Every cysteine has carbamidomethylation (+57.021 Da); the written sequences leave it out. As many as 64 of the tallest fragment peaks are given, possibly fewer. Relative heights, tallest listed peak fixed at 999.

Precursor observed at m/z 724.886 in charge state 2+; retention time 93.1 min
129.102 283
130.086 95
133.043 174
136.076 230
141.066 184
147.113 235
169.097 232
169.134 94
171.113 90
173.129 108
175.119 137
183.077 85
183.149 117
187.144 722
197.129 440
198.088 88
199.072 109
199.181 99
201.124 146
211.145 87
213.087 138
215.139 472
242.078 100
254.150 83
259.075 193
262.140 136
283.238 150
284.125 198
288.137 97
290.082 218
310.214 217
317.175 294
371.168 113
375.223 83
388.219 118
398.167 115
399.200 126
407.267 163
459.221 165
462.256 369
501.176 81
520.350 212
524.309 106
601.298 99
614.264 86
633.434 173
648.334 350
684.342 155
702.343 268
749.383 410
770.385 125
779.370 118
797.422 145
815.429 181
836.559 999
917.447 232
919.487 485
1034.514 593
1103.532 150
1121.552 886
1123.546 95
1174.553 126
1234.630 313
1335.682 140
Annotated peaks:
  147.113 y1 +K
  262.140 y2 +D
  375.223 y3 +L
  462.256 y4 +S
  648.334 y5 +W
  749.383 y6 +T
  919.487 y8 +GL
  1034.514 y9 +N[Deamidated]
  1121.552 y10 +S
  1234.630 y11 +L
  1335.682 y12 +T
  215.139 b2 +IT
  129.102 y1-H2O
  130.086 y1-NH3
  1103.532 y10-H2O
  197.129 b2-H2O
  310.214 b3-H2O
  187.144 a2
  171.113 GL internal
  173.129 LS-CO internal
  201.124 LS internal
  288.137 TW internal
Rank 1: ITLSN[Deamidated]GLTWSLDK (near certain)
Mods: deamidation on N5 | Chemical formula: C65H105N15O22 | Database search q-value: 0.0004 | Neutral mass: 1447.757 Da | Order not shown by the fragments: G6-L7

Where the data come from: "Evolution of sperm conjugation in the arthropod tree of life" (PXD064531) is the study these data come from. Experimental condition: organism: Cuerna striata; material: spermatostyles (pooled from several males); extract: SDS-PAGE gel slice, in-gel tryptic digest; fraction: gel slice 3. Enzymatic digestion was performed using trypsin. The data come from Orbitrap Fusion Lumos.